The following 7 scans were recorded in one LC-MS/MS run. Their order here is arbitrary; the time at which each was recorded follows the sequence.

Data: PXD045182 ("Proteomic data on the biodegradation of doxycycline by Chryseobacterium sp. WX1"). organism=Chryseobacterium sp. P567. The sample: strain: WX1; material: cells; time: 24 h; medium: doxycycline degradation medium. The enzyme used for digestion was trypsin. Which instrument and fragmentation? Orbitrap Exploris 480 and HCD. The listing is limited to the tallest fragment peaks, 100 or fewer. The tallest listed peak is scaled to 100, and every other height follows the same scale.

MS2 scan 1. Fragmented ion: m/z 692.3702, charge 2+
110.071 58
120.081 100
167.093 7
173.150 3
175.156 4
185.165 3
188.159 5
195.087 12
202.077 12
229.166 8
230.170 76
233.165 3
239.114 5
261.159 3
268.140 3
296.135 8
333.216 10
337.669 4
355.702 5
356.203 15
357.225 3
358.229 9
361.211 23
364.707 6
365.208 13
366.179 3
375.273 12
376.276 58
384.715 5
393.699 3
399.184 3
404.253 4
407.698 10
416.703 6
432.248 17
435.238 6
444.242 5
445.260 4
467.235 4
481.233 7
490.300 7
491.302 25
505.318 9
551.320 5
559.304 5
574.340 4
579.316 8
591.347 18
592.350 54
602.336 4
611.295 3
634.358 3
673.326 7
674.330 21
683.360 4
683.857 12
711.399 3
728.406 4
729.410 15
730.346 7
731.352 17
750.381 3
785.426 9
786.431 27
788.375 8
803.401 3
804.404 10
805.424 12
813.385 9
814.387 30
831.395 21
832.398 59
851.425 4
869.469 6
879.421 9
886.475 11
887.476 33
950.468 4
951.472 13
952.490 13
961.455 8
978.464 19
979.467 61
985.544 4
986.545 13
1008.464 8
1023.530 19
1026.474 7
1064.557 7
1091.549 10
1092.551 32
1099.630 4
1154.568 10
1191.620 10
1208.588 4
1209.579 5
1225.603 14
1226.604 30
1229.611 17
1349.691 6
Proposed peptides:
1. [TMT6plex]-MAFNGEEK[TMT6plex]	confident, 98%
Peak annotations: 120.081 imm(F), 230.170 cleaved tag, 376.276 y1+, 361.211 b1+, 1023.530 y7+, 432.248 b2+, 952.490 y6+, 805.424 y5+, 683.857 precursor-NH3++, 333.216 a1+, 505.318 y2+, 879.421 b6+, 579.316 b3+, 1008.464 b7+, 551.320 a3+, 683.360 precursor-H2O++, 404.253 a2+, 851.425 a6+, 750.381 b5+, 634.358 y3+
RT: 24.9 min

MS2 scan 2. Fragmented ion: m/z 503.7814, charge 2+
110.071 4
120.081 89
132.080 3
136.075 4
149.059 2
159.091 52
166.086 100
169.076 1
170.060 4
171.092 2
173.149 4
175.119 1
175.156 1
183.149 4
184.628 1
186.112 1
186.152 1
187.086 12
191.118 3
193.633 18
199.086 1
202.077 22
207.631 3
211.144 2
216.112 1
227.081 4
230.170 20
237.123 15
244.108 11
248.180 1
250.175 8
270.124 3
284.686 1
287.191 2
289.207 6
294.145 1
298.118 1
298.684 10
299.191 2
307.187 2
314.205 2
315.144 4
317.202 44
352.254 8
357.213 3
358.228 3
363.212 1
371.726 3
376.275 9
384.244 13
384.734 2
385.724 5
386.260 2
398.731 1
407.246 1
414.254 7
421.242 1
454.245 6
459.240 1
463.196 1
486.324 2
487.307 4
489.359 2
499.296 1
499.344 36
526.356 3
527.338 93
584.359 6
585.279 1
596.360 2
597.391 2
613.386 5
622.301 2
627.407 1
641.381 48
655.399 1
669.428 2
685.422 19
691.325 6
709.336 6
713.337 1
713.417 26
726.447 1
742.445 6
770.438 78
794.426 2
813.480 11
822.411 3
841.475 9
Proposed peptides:
1. [TMT6plex]-SPIWGAF	confident, 98%
Peak annotations: 166.086 y1+, 527.338 b3+, 120.081 imm(F), 770.438 b5+, 159.091 imm(W), 317.202 b1+, 499.344 a3+, 713.417 b4+, 230.170 cleaved tag, 685.422 a4+, 237.123 y2+, 244.108 internal WG, 813.480 a6+, 841.475 b6+, 414.254 b2+, 454.245 internal PIWG, 289.207 a1+, 742.445 a5+, 315.144 internal WGA, 183.149 internal PI-CO, 211.144 internal PI, 386.260 a2+, 294.145 y3+, 216.112 internal WG-CO
RT: 42.0 min

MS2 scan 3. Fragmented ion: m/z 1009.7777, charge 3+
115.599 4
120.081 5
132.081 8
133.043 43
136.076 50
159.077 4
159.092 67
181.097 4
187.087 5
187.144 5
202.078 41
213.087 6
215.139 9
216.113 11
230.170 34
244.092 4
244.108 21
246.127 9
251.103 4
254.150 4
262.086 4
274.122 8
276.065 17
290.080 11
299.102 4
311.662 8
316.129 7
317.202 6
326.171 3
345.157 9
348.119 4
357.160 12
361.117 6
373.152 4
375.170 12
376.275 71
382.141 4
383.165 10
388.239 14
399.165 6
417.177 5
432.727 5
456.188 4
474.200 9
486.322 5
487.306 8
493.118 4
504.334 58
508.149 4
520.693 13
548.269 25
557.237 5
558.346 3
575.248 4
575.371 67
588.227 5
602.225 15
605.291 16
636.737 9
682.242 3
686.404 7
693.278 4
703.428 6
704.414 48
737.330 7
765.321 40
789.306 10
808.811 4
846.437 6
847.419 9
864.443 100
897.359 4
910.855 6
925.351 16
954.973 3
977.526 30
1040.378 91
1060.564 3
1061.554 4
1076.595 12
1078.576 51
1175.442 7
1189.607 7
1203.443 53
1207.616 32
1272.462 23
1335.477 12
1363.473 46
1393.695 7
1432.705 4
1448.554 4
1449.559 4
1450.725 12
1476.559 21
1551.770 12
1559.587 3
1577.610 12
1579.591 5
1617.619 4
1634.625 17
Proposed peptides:
1. [TMT6plex]-SAC[Carbamidomethyl]GC[Carbamidomethyl]C[Carbamidomethyl]DYC[Carbamidomethyl]ITGWETLC[Carbamidomethyl]EAQK[TMT6plex]	confident, 99%
Peak annotations: 864.443 y5+, 1040.378 b7+, 376.275 y1+, 159.092 imm(W), 575.371 y3+, 504.334 y2+, 1203.443 b8+, 1078.576 y7+, 136.076 imm(Y), 704.414 y4+, 1363.473 b9+, 133.043 imm(C(cam)), 765.321 b5+, 230.170 cleaved tag, 1207.616 y8+, 977.526 y6+, 548.269 b3+, 1476.559 b10+, 244.108 internal GW, 1634.625 b12+, 276.065 internal C[Carbamidomethyl]D, 925.351 b6+, 605.291 b4+, 388.239 b2+, 357.160 internal C[Carbamidomethyl]IT-H2O, 1335.477 a9+, 375.170 internal C[Carbamidomethyl]IT, 1450.725 y10+, 1577.610 b11+, 1551.770 y11+, 216.113 internal GW-CO, 290.080 internal C[Carbamidomethyl]E, 847.419 y5-NH3+, 215.139 internal IT, 474.200 internal TGWE, 345.157 internal TGW, 246.127 internal C[Carbamidomethyl]I-CO, 487.306 y2-NH3+, 274.122 internal C[Carbamidomethyl]I, 686.404 y4-H2O+, 1393.695 y9+, 316.129 internal WE, 1189.607 y8-H2O+, 737.330 a5+, 1175.442 a8+, 361.117 internal C[Carbamidomethyl]EA, 317.202 b1+, 399.165 internal WET-H2O, 846.437 y5-H2O+, 187.144 internal IT-CO, 486.322 y2-H2O+, 432.727 y5++, 417.177 internal WET, 1432.705 y10-H2O+, 493.118 internal GC[Carbamidomethyl]C[Carbamidomethyl]D, 373.152 internal GWE, 1449.559 a10+ M+1, 897.359 a6+, 1448.554 a10+, 262.086 internal C[Carbamidomethyl]E-CO, 1061.554 y7-NH3+, 159.077 internal TG, 1559.587 b11-H2O+, 558.346 y3-NH3+, 1060.564 y7-H2O+
RT: 36.5 min

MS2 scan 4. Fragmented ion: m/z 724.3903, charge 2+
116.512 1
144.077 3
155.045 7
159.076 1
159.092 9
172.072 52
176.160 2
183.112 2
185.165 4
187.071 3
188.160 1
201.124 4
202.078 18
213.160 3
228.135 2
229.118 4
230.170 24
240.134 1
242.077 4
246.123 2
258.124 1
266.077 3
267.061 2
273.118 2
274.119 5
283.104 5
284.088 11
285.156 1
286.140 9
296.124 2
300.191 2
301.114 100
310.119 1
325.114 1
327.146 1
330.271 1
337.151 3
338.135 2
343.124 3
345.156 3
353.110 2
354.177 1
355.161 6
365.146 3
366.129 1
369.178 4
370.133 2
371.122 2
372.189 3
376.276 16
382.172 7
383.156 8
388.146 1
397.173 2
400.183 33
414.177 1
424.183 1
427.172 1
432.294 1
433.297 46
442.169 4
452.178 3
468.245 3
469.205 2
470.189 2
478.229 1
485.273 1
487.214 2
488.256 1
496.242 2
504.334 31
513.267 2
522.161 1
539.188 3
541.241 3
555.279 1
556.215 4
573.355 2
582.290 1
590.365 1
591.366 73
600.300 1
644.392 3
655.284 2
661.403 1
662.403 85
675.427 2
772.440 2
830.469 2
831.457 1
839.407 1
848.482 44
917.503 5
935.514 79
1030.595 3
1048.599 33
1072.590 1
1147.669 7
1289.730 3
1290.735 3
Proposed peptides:
1. NGEVISWASAGK[TMT6plex]	confident, 99%
Peak annotations: 301.114 b3+, 662.403 y5+, 935.514 y7+, 591.366 y4+, 172.072 b2+, 433.297 y2+, 848.482 y6+, 400.183 b4+, 1048.599 y8+, 504.334 y3+, 230.170 cleaved tag, 376.276 y1+, 284.088 b3-NH3+, 159.092 imm(W), 286.140 internal GEV, 383.156 b4-NH3+, 382.172 b4-H2O+, 1147.669 y9+, 155.045 b2-NH3+, 917.503 y7-H2O+, 283.104 b3-H2O+, 274.119 internal SW, 229.118 internal EV, 185.165 internal VI-CO, 201.124 internal IS, 187.071 internal GE, 144.077 a2+, 372.189 a4+, 345.156 internal SWA, 213.160 internal VI, 1030.595 y8-H2O+, 644.392 y5-H2O+, 246.123 internal SW-CO, 513.267 b5+, 183.112 internal IS-H2O, 573.355 y4-H2O+, 273.118 a3+, 496.242 b5-NH3+, 830.469 y6-H2O+, 300.191 internal VIS, 327.146 internal SWA-H2O, 582.290 b6-H2O+, 258.124 internal WA, 159.076 internal AS, 485.273 a5+, 600.300 b6+, 839.407 b8-H2O+, 831.457 y6-NH3+
RT: 29.0 min

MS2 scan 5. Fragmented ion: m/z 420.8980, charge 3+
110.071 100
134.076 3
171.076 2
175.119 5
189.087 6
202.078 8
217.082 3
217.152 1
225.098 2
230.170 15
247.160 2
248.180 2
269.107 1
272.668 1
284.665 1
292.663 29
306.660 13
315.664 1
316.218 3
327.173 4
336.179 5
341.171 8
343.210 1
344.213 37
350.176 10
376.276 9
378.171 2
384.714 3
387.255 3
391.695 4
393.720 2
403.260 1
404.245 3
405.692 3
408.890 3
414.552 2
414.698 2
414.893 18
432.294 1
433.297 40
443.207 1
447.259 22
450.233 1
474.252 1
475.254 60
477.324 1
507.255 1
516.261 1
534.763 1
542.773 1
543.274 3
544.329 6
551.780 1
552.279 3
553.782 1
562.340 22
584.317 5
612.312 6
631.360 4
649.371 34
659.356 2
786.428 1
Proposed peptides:
1. [TMT6plex]-NMHSEGK[TMT6plex]	confident, 99%
Peak annotations: 110.071 imm(H), 475.254 b2+, 433.297 y2+, 344.213 b1+, 649.371 y4+, 562.340 y3+, 447.259 a2+, 414.893 precursor-H2O+++, 230.170 cleaved tag, 306.660 b3++, 350.176 b4++, 376.276 y1+, 341.171 b4-H2O++, 612.312 b3+, 189.087 internal SE-CO, 544.329 y3-H2O+, 584.317 a3+, 631.360 y4-H2O+, 316.218 a1+, 405.692 b5-H2O++, 384.714 y5-H2O++, 217.082 internal SE, 393.720 y5++, 414.698 b5++, 225.098 internal HS, 786.428 y5+, 272.668 y3-H2O++, 450.233 y6-H2O++, 269.107 internal MH, 217.152 y2++, 443.207 b6++
RT: 10.8 min

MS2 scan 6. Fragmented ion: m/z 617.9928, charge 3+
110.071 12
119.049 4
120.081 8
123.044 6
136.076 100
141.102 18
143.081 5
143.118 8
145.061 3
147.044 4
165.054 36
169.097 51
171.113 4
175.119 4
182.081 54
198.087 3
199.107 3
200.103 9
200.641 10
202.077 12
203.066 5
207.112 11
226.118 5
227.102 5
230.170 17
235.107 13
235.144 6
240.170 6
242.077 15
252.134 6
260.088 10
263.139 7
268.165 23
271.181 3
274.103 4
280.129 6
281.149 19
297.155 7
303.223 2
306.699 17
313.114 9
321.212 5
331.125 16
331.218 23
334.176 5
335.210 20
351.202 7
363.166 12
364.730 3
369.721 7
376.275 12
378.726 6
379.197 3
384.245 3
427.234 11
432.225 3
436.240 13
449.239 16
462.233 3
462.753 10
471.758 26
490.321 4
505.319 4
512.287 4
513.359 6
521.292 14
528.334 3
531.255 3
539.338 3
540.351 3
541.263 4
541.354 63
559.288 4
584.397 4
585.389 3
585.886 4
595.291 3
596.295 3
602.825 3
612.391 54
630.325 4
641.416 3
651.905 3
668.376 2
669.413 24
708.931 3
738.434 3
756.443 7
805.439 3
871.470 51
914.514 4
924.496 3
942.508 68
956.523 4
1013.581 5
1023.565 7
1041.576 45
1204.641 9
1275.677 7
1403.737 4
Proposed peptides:
1. [TMT6plex]-TPLAGSDAVYAQPAVY	confident, 99%
Peak annotations: 136.076 imm(Y), 942.508 b8+, 541.354 b3+, 612.391 b4+, 182.081 y1+, 871.470 b7+, 169.097 internal PA, 1041.576 b9+, 669.413 b5+, 268.165 internal PAV, 331.218 b1+, 281.149 y2+, 141.102 internal PA-CO, 230.170 cleaved tag, 449.239 y4+, 331.125 internal AGSD, 242.077 internal GSD-H2O, 235.107 internal YA, 363.166 internal YAQ, 207.112 internal YA-CO, 260.088 internal GSD, 200.103 internal AQ, 1204.641 b10+, 143.118 internal AV-CO, 297.155 internal AQP, 756.443 b6+, 1275.677 b11+, 1023.565 b9-H2O+, 263.139 y2-H2O+, 513.359 a3+, 334.176 y3-H2O+, 1013.581 a9+, 226.118 internal QP, 203.066 internal SD, 1403.737 b12+, 274.103 internal SDA, 171.113 internal AV, 584.397 a4+, 914.514 a8+, 541.263 internal PLAGSD, 924.496 b8-H2O+, 738.434 b6-H2O+, 462.233 internal VYAQ, 145.061 internal GS, 641.416 a5+, 303.223 a1+
RT: 34.5 min

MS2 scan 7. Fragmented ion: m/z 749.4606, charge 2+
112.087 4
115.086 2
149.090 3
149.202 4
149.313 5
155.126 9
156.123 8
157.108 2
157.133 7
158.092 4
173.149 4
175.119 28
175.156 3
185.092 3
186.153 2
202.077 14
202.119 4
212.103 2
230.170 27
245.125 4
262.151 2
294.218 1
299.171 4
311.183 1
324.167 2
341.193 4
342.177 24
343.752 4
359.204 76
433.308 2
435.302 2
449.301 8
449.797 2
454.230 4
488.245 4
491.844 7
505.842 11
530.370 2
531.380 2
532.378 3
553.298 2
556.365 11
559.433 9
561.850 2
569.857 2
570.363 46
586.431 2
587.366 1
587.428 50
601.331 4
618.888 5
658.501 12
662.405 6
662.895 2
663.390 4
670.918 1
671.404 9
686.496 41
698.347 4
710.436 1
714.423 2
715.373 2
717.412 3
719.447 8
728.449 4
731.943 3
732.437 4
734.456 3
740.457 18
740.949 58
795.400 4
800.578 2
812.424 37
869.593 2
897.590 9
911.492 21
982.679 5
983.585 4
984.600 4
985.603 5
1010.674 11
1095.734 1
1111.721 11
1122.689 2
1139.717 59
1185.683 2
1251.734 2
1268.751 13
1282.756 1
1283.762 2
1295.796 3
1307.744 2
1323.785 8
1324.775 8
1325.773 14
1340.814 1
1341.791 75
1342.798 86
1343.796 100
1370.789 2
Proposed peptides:
1. [TMT6plex]-K[TMT6plex]VPNLEPSR	confident, 99%
Peak annotations: 359.204 y3+, 1139.717 b6+, 740.949 precursor-NH3++, 587.428 b1+, 570.363 b6++, 686.496 b2+, 812.424 y7+, 175.119 y1+, 230.170 cleaved tag, 342.177 y3-NH3+, 911.492 y8+, 740.457 precursor-H2O++, 658.501 a2+, 1111.721 a6+, 1010.674 b5+, 505.842 b5++, 897.590 b4+, 559.433 a1+, 449.301 b4++, 662.405 b8++, 618.888 b7++, 982.679 a5+, 601.331 y5+, 488.245 y4+, 245.125 y2-NH3+, 698.347 y6-NH3+, 454.230 internal PNLE, 112.087 imm(R-NH3), 341.193 y3-H2O+, 795.400 y7-NH3+, 158.092 y1-NH3+, 185.092 internal PS, 157.108 y1-H2O+, 212.103 internal PN, 715.373 y6+, 1122.689 b6-NH3+, 561.850 b6-NH3++, 869.593 a4+, 262.151 y2+
RT: 22.3 min